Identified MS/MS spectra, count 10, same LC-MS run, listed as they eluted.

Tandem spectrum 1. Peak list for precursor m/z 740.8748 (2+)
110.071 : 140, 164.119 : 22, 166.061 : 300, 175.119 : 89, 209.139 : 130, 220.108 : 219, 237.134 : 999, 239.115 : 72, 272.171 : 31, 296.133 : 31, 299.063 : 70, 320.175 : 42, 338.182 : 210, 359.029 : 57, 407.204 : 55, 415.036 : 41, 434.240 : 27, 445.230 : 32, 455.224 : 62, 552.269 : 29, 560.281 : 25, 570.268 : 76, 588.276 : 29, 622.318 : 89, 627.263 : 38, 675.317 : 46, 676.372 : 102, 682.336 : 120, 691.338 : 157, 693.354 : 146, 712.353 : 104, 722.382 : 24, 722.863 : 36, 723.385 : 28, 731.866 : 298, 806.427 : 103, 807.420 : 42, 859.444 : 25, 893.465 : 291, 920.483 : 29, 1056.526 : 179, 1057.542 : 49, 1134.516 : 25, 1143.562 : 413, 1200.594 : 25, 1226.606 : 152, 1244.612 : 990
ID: VHTSYSLASTTTGR (very high)
Molecular formula: C62H101N19O23
Monoisotopic mass: 1479.7318 Da
Precursor error: +2.2 ppm
Explained intensity: 78%
Cleavages seen: 10 of 13
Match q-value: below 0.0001
Peaks accounted for:
175.119 → y1
434.240 → y4
622.318 → y6
693.354 → y7
806.427 → y8
893.465 → y9
1056.526 → y10
1143.562 → y11
1244.612 → y12
691.338 → y13²⁺
237.134 → b2
338.182 → b3
588.276 → b5
675.317 → b6
859.444 → b8
1226.606 → y12-H2O
682.336 → y13-H2O²⁺
320.175 → b3-H2O
407.204 → b4-H2O
570.268 → b5-H2O
209.139 → a2
560.281 → a5
731.866 → prec-H2O²⁺
239.115 → HT internal
110.071 → imm. H

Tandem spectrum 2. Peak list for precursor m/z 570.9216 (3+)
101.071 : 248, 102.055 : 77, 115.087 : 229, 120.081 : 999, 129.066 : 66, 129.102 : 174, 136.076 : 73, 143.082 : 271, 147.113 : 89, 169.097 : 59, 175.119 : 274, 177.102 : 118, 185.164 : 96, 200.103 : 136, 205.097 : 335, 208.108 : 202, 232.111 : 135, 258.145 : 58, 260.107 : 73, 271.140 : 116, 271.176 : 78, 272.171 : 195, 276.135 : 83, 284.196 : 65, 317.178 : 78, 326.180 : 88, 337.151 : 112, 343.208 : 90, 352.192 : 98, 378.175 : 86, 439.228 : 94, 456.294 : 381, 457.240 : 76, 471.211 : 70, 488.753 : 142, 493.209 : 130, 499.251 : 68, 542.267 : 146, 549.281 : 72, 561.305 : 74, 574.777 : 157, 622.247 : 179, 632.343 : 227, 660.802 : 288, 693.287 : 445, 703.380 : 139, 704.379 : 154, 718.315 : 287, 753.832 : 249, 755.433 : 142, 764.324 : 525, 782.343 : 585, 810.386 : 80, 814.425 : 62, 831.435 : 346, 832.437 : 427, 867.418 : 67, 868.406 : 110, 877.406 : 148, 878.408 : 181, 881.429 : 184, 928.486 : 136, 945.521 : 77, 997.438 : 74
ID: FGADGDGDGRVDMVGSR (very high)
Molecular formula: C68H107N23O27S
Monoisotopic mass: 1709.7427 Da
Precursor error: +0.1 ppm
Explained intensity: 32%
Cleavages seen: 8 of 16
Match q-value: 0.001
Peaks accounted for:
175.119 → y1
549.281 → y5
488.753 → y9²⁺
574.777 → y11²⁺
660.802 → y13²⁺
718.315 → y14²⁺
753.832 → y15²⁺
782.343 → y16²⁺
205.097 → b2
276.135 → b3
177.102 → a2
120.081 → imm. F
Another precursor seems to contribute: KSTPFAAQIAAEDC(cam)AK (3+), giving y1 147.113, y4 493.209, b5 561.305, y5 622.247, b6 632.343, y6 693.287, b7 703.380, y7 764.324, b8 831.435, y8 877.406

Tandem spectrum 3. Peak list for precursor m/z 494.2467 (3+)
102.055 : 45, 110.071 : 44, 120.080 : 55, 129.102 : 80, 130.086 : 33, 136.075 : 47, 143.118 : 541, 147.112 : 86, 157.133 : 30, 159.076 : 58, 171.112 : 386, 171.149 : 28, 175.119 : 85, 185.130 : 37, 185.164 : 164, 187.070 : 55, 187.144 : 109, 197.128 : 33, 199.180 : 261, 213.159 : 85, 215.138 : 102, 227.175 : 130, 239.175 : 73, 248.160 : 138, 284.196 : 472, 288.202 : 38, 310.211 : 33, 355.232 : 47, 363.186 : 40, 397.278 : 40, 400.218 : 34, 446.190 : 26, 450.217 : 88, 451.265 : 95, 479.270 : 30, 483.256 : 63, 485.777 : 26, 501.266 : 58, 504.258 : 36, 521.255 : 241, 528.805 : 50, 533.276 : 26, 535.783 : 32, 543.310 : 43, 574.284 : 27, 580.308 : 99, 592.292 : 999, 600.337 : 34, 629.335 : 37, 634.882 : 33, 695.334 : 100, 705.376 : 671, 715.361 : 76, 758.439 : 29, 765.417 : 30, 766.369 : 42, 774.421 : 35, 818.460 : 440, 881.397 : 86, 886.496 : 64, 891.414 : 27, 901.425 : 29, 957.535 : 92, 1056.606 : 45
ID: KGDVTVDADEYIR (high)
Molecular formula: C63H101N17O24
Monoisotopic mass: 1479.7205 Da
Precursor error: -1.5 ppm
Explained intensity: 13%
Cleavages seen: 9 of 12
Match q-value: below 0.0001
Peaks accounted for:
175.119 → y1
288.202 → y2
451.265 → y3
580.308 → y4
695.334 → y5
766.369 → y6
881.397 → y7
400.218 → b4
501.266 → b5
600.337 → b6
715.361 → b7
901.425 → b9
483.256 → b5-H2O
102.055 → imm. E
136.075 → imm. Y
Another precursor seems to contribute: GILIAASDTK (2+), giving y1 147.112, b2 171.112, y2 248.160, b3 284.196, y3 363.186, b4 397.278, y4 450.217, y5 521.255, y6 592.292, y7 705.376, y8 818.460

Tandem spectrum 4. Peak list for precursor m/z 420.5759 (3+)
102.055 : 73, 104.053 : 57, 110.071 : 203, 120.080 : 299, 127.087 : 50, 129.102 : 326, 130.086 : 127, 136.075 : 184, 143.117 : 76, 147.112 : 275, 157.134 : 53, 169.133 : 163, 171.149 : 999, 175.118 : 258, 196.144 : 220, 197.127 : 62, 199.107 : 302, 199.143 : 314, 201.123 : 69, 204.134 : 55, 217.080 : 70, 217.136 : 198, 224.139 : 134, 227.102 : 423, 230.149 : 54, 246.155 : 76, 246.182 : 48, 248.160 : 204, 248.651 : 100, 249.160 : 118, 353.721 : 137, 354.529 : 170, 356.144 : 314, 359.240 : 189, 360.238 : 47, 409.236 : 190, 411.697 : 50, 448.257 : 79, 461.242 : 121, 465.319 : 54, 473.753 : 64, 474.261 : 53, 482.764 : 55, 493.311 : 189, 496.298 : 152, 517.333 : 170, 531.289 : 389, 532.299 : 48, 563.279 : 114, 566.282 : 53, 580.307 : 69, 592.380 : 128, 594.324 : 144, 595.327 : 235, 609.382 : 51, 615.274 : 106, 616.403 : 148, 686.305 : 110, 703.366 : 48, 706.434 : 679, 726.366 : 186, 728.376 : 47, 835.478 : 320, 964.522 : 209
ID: VVPEEPLHLAR (very high)
Molecular formula: C57H94N16O16
Monoisotopic mass: 1258.7034 Da
Precursor error: +2.0 ppm
Explained intensity: 56%
Cleavages seen: 9 of 10
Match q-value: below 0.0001
Peaks accounted for:
175.118 → y1
246.155 → y2
359.240 → y3
496.298 → y4
248.651 → y4²⁺
609.382 → y5
706.434 → y6
353.721 → y6²⁺
835.478 → y7
964.522 → y8
482.764 → y8²⁺
531.289 → y9²⁺
354.529 → y9³⁺
199.143 → b2
409.236 → y7-H2O²⁺
473.753 → y8-H2O²⁺
171.149 → a2
169.133 → VP-CO internal
197.127 → VP internal
199.107 → PE-CO internal
227.102 → PE internal
356.144 → PEE internal
566.282 → PEEPL internal
102.055 → imm. E
110.071 → imm. H

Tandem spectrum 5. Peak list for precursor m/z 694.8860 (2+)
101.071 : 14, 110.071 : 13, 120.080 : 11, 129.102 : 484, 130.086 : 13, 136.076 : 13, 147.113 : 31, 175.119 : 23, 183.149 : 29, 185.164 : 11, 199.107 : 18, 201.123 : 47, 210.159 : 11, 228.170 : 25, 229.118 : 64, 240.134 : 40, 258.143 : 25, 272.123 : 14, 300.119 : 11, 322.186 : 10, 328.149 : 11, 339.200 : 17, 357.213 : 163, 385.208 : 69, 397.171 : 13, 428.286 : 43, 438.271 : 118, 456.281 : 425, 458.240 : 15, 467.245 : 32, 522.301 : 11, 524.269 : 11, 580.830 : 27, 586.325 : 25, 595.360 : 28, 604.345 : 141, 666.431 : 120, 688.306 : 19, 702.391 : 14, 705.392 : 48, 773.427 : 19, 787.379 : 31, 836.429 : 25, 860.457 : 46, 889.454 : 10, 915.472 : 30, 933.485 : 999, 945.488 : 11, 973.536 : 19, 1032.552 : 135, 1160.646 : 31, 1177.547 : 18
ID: VEKVPMTPGGFVK (very high)
Molecular formula: C64H105N15O17S
Monoisotopic mass: 1387.7534 Da
Precursor error: +2.9 ppm
Explained intensity: 83%
Cleavages seen: 7 of 12
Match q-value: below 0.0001
Peaks accounted for:
147.113 → y1
604.345 → y6
705.392 → y7
836.429 → y8
933.485 → y9
467.245 → y9²⁺
1032.552 → y10
1160.646 → y11
580.830 → y11²⁺
229.118 → b2
357.213 → b3
456.281 → b4
129.102 → y1-H2O
130.086 → y1-NH3
228.170 → y2-H2O
915.472 → y9-H2O
458.240 → y9-H2O²⁺
339.200 → b3-H2O
438.271 → b4-H2O
201.123 → a2
428.286 → a4
199.107 → TP internal
240.134 → EK-H2O internal
258.143 → EK internal
120.080 → imm. F

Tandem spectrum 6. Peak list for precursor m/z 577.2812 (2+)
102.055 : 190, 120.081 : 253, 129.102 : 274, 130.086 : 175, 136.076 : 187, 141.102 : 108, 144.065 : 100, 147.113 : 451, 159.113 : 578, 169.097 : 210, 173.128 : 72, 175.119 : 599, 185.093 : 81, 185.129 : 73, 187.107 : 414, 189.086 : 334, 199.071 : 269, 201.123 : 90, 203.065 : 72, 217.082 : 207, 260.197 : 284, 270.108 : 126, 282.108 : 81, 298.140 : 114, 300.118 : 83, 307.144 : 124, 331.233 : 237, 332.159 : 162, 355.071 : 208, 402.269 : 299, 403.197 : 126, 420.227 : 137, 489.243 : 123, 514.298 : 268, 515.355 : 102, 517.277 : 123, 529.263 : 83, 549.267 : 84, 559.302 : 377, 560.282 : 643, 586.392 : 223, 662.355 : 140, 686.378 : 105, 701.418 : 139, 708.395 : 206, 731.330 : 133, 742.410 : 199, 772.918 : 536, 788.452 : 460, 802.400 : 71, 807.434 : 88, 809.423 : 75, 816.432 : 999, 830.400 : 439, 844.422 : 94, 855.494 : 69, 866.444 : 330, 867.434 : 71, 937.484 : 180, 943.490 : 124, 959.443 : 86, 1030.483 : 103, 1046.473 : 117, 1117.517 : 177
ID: DTAGFLELC(cam)K (very high)
Molecular formula: C50H80N12O17S
Monoisotopic mass: 1152.5485 Da
Precursor error: -0.6 ppm
Explained intensity: 25%
Cleavages seen: 8 of 9
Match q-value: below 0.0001
Peaks accounted for:
147.113 → y1
307.144 → y2
420.227 → y3
549.267 → y4
662.355 → y5
809.423 → y6
866.444 → y7
937.484 → y8
217.082 → b2
129.102 → y1-H2O
130.086 → y1-NH3
403.197 → y3-NH3
199.071 → b2-H2O
270.108 → b3-H2O
189.086 → a2
102.055 → imm. E
120.081 → imm. F
Another precursor seems to contribute: VSEADRTAISDAIAALK (3+), giving b2 187.107, y2 260.197, y3 331.233, y4 402.269, y5 515.355, y6 586.392, y7 701.418, y8 788.452, b8 830.400, b9 943.490

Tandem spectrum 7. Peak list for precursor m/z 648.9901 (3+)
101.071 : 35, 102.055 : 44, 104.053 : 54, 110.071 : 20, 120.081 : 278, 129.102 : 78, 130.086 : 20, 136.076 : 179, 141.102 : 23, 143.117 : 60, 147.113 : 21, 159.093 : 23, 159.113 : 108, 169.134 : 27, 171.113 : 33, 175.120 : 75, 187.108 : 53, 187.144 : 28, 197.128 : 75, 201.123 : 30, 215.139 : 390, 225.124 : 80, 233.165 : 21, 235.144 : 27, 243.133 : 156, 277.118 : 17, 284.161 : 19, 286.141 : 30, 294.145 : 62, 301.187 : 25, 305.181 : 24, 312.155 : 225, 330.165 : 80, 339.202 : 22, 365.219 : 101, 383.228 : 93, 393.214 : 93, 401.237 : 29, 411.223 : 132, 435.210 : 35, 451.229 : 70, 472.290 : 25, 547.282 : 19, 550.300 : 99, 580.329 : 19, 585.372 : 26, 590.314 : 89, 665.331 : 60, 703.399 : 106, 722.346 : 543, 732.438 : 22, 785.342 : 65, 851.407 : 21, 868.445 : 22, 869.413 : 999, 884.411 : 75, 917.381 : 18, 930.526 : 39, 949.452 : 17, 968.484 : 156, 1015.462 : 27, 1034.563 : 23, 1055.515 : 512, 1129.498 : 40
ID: ERPGESEVMNIIGDITGK (high)
Molecular formula: C81H137N23O30S
Monoisotopic mass: 1943.9622 Da
Precursor error: -7.1 ppm
Explained intensity: 13%
Cleavages seen: 8 of 17
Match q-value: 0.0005
From protein: Ribose-phosphate pyrophosphokinase (prs, Q1MDM1)
Peaks accounted for:
147.113 → y1
305.181 → y3
590.314 → y6
703.399 → y7
930.526 → y9
785.342 → b7
884.411 → b8
1015.462 → b9
1129.498 → b10
129.102 → y1-H2O
130.086 → y1-NH3
187.108 → y2-NH3
401.237 → y4-NH3
201.123 → y4-NH3²⁺
102.055 → a1
104.053 → imm. M
Another precursor seems to contribute: ELSVFGDVFER (2+), giving y1 175.120, b2 243.133, b3 330.165, y3 451.229, y4 550.300, y6 722.346, y7 869.413, y8 968.484, y9 1055.515

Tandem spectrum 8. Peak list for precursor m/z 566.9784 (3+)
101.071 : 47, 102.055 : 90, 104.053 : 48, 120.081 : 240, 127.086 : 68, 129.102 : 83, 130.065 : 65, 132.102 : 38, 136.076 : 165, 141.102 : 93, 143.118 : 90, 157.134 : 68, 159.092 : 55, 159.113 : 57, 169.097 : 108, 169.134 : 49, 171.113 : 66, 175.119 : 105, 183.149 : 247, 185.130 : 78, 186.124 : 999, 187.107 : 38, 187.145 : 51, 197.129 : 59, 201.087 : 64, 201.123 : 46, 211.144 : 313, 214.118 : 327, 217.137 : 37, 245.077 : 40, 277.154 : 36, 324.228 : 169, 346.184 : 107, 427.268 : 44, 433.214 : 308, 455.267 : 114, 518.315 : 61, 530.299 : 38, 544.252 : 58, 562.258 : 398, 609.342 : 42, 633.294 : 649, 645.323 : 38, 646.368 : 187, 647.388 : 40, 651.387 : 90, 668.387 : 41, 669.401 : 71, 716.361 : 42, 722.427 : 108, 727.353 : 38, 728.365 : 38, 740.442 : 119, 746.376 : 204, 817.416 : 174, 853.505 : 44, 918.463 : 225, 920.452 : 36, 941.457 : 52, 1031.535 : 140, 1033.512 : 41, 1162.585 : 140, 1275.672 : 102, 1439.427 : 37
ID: NVPIIMLTALAESGNR (very high)
Molecular formula: C73H127N21O23S
Monoisotopic mass: 1697.9134 Da
Precursor error: -0.0 ppm
Explained intensity: 68%
Cleavages seen: 12 of 15
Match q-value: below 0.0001
Peaks accounted for:
175.119 → y1
346.184 → y3
433.214 → y4
562.258 → y5
633.294 → y6
746.376 → y7
817.416 → y8
918.463 → y9
1031.535 → y10
1162.585 → y11
1275.672 → y12
214.118 → b2
668.387 → b6
544.252 → y5-H2O
728.365 → y7-H2O
186.124 → a2
157.134 → AL-CO internal
169.134 → VP-CO internal
183.149 → PI-CO internal
185.130 → AL internal
197.129 → VP internal
201.087 → AE internal
211.144 → PI internal
324.228 → PII internal
455.267 → PIIM internal
669.401 → PIIMLT internal
102.055 → imm. E
104.053 → imm. M

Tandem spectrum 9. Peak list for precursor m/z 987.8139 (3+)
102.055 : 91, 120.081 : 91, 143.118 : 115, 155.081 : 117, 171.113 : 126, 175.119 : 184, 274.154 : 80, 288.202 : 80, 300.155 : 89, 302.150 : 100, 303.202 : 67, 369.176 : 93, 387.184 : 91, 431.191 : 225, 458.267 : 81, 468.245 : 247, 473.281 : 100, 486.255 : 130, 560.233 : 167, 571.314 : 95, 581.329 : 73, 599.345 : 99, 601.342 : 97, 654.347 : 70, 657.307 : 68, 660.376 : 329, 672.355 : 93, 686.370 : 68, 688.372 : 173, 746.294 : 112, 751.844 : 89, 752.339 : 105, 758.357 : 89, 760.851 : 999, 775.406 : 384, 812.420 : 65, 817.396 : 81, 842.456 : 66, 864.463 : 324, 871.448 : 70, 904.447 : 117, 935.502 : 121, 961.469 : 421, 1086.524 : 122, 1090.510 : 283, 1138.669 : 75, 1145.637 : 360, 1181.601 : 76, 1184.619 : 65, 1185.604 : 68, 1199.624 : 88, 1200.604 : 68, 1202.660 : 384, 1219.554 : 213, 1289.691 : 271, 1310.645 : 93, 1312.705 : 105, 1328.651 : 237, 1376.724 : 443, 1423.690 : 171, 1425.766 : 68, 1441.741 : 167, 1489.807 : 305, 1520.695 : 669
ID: GLETGLTGLDEIEIPGFEEGESSQNAIR (very high)
Molecular formula: C126H201N33O49
Monoisotopic mass: 2960.4251 Da
Precursor error: -1.8 ppm
Explained intensity: 57%
Cleavages seen: 18 of 27
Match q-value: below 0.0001
Peaks accounted for:
175.119 → y1
288.202 → y2
473.281 → y4
601.342 → y5
688.372 → y6
775.406 → y7
904.447 → y8
961.469 → y9
1090.510 → y10
1219.554 → y11
1520.695 → y14
760.851 → y14²⁺
817.396 → y15²⁺
171.113 → b2
300.155 → b3
672.355 → b7
842.456 → b9
1086.524 → b11
1199.624 → b12
1328.651 → b13
1441.741 → b14
751.844 → y14-H2O²⁺
752.339 → y14-NH3²⁺
654.347 → b7-H2O
1181.601 → b12-H2O
1310.645 → b13-H2O
143.118 → a2
155.081 → PG internal
302.150 → PGF internal
431.191 → PGFE internal
560.233 → PGFEE internal
102.055 → imm. E
120.081 → imm. F
Another precursor seems to contribute: GIESVLSSGPLAGFPM(ox)LGVK (2+), giving y3 303.202, b4 387.184, b5 486.255, y6 660.376, b7 686.370, y8 864.463, y9 935.502, y11 1145.637, y12 1202.660, y13 1289.691, y14 1376.724, y15 1489.807

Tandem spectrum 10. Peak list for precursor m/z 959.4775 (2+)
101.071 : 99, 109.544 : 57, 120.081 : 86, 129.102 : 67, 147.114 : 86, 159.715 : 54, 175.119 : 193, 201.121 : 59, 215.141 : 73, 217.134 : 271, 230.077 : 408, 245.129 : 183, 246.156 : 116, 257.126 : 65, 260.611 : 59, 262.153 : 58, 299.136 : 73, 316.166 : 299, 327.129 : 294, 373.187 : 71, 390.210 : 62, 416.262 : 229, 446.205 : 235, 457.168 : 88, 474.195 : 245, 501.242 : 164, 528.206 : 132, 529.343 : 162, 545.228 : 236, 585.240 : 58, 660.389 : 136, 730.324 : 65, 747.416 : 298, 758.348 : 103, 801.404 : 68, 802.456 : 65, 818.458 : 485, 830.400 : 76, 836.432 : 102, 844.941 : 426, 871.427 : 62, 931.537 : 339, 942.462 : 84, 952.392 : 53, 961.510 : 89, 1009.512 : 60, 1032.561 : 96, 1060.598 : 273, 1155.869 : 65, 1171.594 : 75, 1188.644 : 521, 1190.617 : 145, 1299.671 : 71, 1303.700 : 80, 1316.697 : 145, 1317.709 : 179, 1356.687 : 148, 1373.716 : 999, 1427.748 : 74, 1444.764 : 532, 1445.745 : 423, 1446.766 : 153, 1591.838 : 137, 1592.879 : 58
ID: DNPFAGQQEIASMLGLAR (very high)
Molecular formula: C82H132N24O27S
Monoisotopic mass: 1916.9414 Da
Precursor error: -0.5 ppm
Explained intensity: 79%
Cleavages seen: 15 of 17
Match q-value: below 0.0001
Peaks accounted for:
175.119 → y1
246.156 → y2
416.262 → y4
529.343 → y5
660.389 → y6
747.416 → y7
818.458 → y8
931.537 → y9
1060.598 → y10
1188.644 → y11
1316.697 → y12
1373.716 → y13
1444.764 → y14
1591.838 → y15
844.941 → y16²⁺
230.077 → b2
327.129 → b3
474.195 → b4
545.228 → b5
730.324 → b7
1171.594 → y11-NH3
1299.671 → y12-NH3
1356.687 → y13-NH3
1427.748 → y14-NH3
836.432 → y16-NH3²⁺
457.168 → b4-NH3
528.206 → b5-NH3
585.240 → b6-NH3
299.136 → a3
446.205 → a4
217.134 → PF-CO internal
245.129 → PF internal
257.126 → QQ internal
316.166 → PFA internal
373.187 → PFAG internal
501.242 → PFAGQ internal
101.071 → imm. Q
120.081 → imm. F
1317.709 → y12 isotope

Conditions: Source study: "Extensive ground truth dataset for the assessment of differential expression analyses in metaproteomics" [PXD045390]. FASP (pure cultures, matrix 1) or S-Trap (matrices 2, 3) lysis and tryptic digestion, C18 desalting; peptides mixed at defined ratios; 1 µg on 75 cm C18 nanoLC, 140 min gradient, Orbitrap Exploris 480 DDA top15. Proteins were proteolysed with trypsin. Spectra were acquired by HCD fragmentation; the instrument was Orbitrap Exploris 480.